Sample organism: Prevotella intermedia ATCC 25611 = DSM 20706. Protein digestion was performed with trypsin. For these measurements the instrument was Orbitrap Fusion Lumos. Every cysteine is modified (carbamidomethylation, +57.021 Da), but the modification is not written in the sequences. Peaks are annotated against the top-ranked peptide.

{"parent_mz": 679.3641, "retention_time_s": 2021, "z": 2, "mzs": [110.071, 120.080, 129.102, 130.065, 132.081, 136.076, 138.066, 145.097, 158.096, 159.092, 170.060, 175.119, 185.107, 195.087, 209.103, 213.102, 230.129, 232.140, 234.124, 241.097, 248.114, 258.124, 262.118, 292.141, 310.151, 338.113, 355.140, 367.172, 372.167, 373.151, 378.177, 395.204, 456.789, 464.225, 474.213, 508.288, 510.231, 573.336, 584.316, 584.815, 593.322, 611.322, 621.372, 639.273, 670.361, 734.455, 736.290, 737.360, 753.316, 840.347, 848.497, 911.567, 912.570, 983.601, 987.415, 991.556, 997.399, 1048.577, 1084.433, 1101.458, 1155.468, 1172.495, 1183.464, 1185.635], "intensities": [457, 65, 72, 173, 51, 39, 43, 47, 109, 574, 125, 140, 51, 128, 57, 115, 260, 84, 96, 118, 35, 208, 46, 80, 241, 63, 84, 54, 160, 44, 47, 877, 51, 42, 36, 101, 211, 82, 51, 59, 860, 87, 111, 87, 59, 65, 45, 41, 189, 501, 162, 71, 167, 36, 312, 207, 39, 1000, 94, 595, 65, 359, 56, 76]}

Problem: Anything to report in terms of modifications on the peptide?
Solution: Yes. Mods: methylation on E5.

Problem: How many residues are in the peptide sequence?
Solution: Number of residues: 12.

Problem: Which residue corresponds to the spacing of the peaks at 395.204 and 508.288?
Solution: Measured gap 113.084 versus residue mass 113.084: a match to leucine or isoleucine (L/I).

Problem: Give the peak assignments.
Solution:
m/z 1048.58: y9
m/z 395.20: y3
m/z 593.32: y10²⁺
m/z 110.07: immonium H
m/z 310.15: b3
m/z 510.23: b5
m/z 991.56: y8
m/z 848.50: y7
m/z 175.12: y1
m/z 195.09: internal HG
m/z 621.37: y5
m/z 508.29: y4
m/z 292.14: b3-H2O
m/z 1185.64: y10
m/z 734.46: y6
m/z 670.36: parent-H2O²⁺
m/z 584.82: y10-H2O²⁺ iso1
m/z 209.10: internal AH
m/z 367.17: b4
m/z 584.32: y10-H2O²⁺
m/z 145.10: a2
m/z 378.18: y3-NH3
m/z 737.36: b7
m/z 136.08: immonium Y

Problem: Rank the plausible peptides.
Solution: TAHGE(me)NLLLGYR (fairly high)

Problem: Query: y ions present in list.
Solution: y1, y3, y4, y5, y6, y7, y8, y9 and y10.

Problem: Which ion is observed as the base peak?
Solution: The peak at m/z 1048.577 is the ion y9, which here means the last 9 residues (GENLLLGYR), charge 1+.

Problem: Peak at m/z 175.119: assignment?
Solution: At m/z 175.119: y1, corresponding to the last residue (R), charge 1+.